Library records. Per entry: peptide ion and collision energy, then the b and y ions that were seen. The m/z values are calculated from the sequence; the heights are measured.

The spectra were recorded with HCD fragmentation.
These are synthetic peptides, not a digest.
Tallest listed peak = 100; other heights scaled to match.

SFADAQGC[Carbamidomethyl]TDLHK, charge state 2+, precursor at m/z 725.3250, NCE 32
147.1128 48% "y(1)"
235.1077 100% "b(2)"
284.1717 46% "y(2)"
306.1448 27% "b(3)"
397.2558 23% "y(3)"
421.1718 29% "b(4)"
515.2427 12% "y(9)^2+"
572.7562 14% "y(10)^2+"
608.2748 22% "y(11)^2+"
773.3610 16% "y(6)"
830.3825 86% "y(7)"
958.4411 21% "y(8)"
1029.4781 43% "y(9)"
1144.5051 28% "y(10)"
1215.5422 29% "y(11)"
1303.5372 17% "b(12)"

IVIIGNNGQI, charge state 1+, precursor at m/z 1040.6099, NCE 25
213.1598 23% "b(2)"
260.1605 10% "y(2)"
317.1819 6% "y(3)"
326.2438 63% "b(3)"
431.2249 10% "y(4)"
439.3279 22% "b(4)"
496.3493 11% "b(5)"
545.2678 23% "y(5)"
602.2892 86% "y(6)"
610.3923 20% "b(6)"
715.3734 100% "y(7)"
724.4352 33% "b(7)"
781.4567 32% "b(8)"
828.4574 48% "y(8)"
909.5153 41% "b(9)"
927.5258 4% "y(9)"

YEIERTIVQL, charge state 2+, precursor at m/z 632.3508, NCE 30
132.1019 10% "y(1)"
260.1605 22% "y(2)"
293.1132 49% "b(2)"
359.2289 6% "y(3)"
396.6980 8% "b(6)^2+"
406.1973 3% "b(3)"
453.2400 7% "b(7)^2+"
502.7742 5% "b(8)^2+"
535.2399 1% "b(4)"
566.8035 4% "b(9)^2+"
691.3409 7% "b(5)"
729.4617 10% "y(6)"
792.3887 19% "b(6)"
858.5043 22% "y(7)"
905.4727 59% "b(7)"
971.5884 56% "y(8)"
1004.5411 100% "b(8)"
1100.6310 8% "y(9)"
1132.5997 16% "b(9)"

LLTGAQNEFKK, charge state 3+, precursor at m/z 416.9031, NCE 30
147.1128 64% "y(1)"
227.1754 17% "b(2)"
275.2078 19% "y(2)"
422.2762 9% "y(3)"
432.7323 16% "y(7)^2+"
461.2431 51% "y(8)^2+"
511.7669 100% "y(9)^2+"
551.3188 7% "y(4)"
568.3090 18% "y(10)^2+"
665.3617 26% "y(5)"
793.4203 18% "y(6)"
864.4574 18% "y(7)"
921.4789 25% "y(8)"
1022.5266 6% "y(9)"

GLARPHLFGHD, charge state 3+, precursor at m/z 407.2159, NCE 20
134.0448 5% "y(1)"
171.1128 8% "b(2)"
199.6292 1% "b(4)^2+"
242.1499 1% "b(3)"
248.1555 1% "b(5)^2+"
271.1037 6% "y(2)"
294.6425 7% "y(5)^2+"
316.6850 25% "b(6)^2+"
328.1252 7% "y(3)"
373.2270 12% "b(7)^2+"
398.2510 2% "b(4)"
411.6983 3% "y(7)^2+"
446.7612 2% "b(8)^2+"
475.1936 22% "y(4)"
475.2720 4% "b(9)^2+"
489.7488 5% "y(8)^2+"
495.3038 1% "b(5)"
525.2674 100% "y(9)^2+"
543.8014 5% "b(10)^2+"
581.8094 1% "y(10)^2+"
588.2776 13% "y(5)"
632.3627 15% "b(6)"
725.3365 1% "y(6)"
745.4468 1% "b(7)"
822.3893 2% "y(7)"
892.5152 1% "b(8)"
949.5366 1% "b(9)"

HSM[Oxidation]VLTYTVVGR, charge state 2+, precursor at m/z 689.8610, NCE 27
175.1190 9% "y(1)"
225.0982 100% "b(2)"
232.1404 19% "y(2)"
372.1336 12% "b(3)"
471.2020 32% "b(4)"
531.3250 9% "y(5)"
584.2861 30% "b(5)"
621.3315 7% "y(11)^2+"
694.3882 30% "y(6)"
795.4359 75% "y(7)"
908.5200 99% "y(8)"
1007.5884 63% "y(9)"
1154.6238 76% "y(10)"
1241.6559 86% "y(11)"

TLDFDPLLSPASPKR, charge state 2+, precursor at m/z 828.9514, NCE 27
175.1190 8% "y(1)"
215.1390 22% "b(2)"
330.1660 29% "b(3)"
400.2667 7% "y(3)"
477.2344 4% "b(4)"
533.3244 39% "y(10)^2+"
590.8379 6% "y(11)^2+"
592.2613 28% "b(5)"
655.3886 35% "y(6)"
664.3721 13% "y(12)^2+"
721.8856 19% "y(13)^2+"
742.4206 45% "y(7)"
802.3981 7% "b(7)"
855.5047 18% "y(8)"
915.4822 15% "b(8)"
968.5887 6% "y(9)"
1002.5142 10% "b(9)"
1065.6415 100% "y(10)"
1180.6685 19% "y(11)"
1327.7368 4% "y(12)"
1442.7638 6% "y(13)"

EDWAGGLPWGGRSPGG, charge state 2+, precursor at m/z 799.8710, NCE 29
230.1135 5% "y(3)"
245.0768 3% "b(2)"
317.1456 2% "y(4)"
431.1561 7% "b(3)"
435.7145 6% "y(9)^2+"
473.2467 1% "y(5)"
492.2565 1% "y(10)^2+"
502.1932 4% "b(4)"
530.2681 4% "y(6)"
559.2147 1% "b(5)"
584.7965 1% "y(13)^2+"
587.2896 12% "y(7)"
616.2361 6% "b(6)"
677.8362 2% "y(14)^2+"
685.3178 1% "b(13)^2+"
729.3203 9% "b(7)"
733.8442 1% "b(14)^2+"
773.3689 4% "y(8)"
826.3730 1% "b(8)"
870.4217 100% "y(9)"
983.5057 5% "y(10)"
1012.4523 1% "b(9)"
1040.5272 6% "y(11)"
1069.4738 1% "b(10)"
1097.5487 20% "y(12)"
1168.5858 9% "y(13)"
1282.5963 1% "b(12)"
1354.6650 1% "y(14)"
1369.6284 2% "b(13)"

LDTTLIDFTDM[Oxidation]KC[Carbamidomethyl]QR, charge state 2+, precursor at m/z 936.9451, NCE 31
229.1183 37% "b(2)"
303.1775 30% "y(2)"
431.2137 53% "b(4)"
463.2082 37% "y(3)"
608.7579 40% "y(9)^2+"
665.2999 43% "y(10)^2+"
721.8420 34% "y(11)^2+"
822.8896 34% "y(13)^2+"
853.3655 31% "y(6)"
954.4131 70% "y(7)"
1101.4816 69% "y(8)"
1329.5925 100% "y(10)"
1442.6766 42% "y(11)"

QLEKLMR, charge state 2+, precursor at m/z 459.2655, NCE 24
175.1190 84% "y(1)"
242.1499 18% "b(2)"
306.1594 32% "y(2)"
338.6942 25% "y(5)^2+"
371.1925 13% "b(3)"
395.2362 17% "y(6)^2+"
419.2435 59% "y(3)"
547.3384 34% "y(4)"
676.3810 100% "y(5)"

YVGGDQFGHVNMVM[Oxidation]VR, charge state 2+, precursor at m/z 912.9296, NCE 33
175.1190 73% "y(1)"
263.1390 52% "b(2)"
274.1874 21% "y(2)"
320.1605 9% "b(3)"
421.2228 37% "y(3)"
492.2089 22% "b(5)"
501.2546 10% "y(8)^2+"
520.2912 23% "y(4)"
529.7653 12% "y(9)^2+"
620.2675 13% "b(6)"
651.3317 26% "y(5)"
667.3288 16% "y(11)^2+"
753.3530 26% "y(13)^2+"
765.3746 98% "y(6)"
767.3359 21% "b(7)"
776.3396 7% "b(14)^2+"
781.8638 100% "y(14)^2+"
824.3574 8% "b(8)"
831.3979 35% "y(15)^2+"
864.4430 71% "y(7)"
961.4163 49% "b(9)"
1001.5019 34% "y(8)"
1058.5234 82% "y(9)"
1060.4846 45% "b(10)"
1205.5918 36% "y(10)"
1305.5681 11% "b(12)"
1562.7202 17% "y(14)"

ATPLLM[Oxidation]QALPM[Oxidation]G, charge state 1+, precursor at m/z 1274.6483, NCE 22
320.1275 3% "y(3)"
433.2115 1% "y(4)"
632.3073 3% "y(6)"
643.3484 2% "b(6)"
771.4069 5% "b(7)"
779.3427 2% "y(7)"
842.4440 18% "b(8)"
892.4267 2% "y(8)"
955.5281 100% "b(9)"
1052.5809 1% "b(10)"
1102.5635 11% "y(10)"
1199.6163 4% "b(11)"

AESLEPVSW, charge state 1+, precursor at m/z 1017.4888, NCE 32
201.0870 15% "b(2)"
205.0972 10% "y(1)"
288.1190 26% "b(3)"
292.1292 86% "y(2)"
391.1976 6% "y(3)"
401.2031 12% "b(4)"
488.2504 100% "y(4)"
530.2457 11% "b(5)"
617.2930 5% "y(5)"
627.2985 5% "b(6)"
726.3668 5% "b(7)"
813.3989 3% "b(8)"

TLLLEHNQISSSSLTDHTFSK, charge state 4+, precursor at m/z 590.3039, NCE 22
215.1390 13% "b(2)"
328.2231 1% "b(3)"
475.2587 2% "b(8)^2+"
518.2589 1% "y(9)^2+"
561.7749 1% "y(10)^2+"
596.9552 2% "y(16)^3+"
605.2910 1% "y(11)^2+"
639.9694 7% "y(17)^3+"
648.8069 11% "y(12)^2+"
677.6641 16% "y(18)^3+"
705.3490 3% "y(13)^2+"
705.8648 1% "b(13)^2+"
715.3588 100% "y(19)^3+"
734.3468 1% "y(6)"
753.0535 3% "y(20)^3+"
826.3997 1% "y(15)^2+"
835.3945 1% "y(7)"
894.9292 1% "y(16)^2+"
949.5101 1% "b(8)"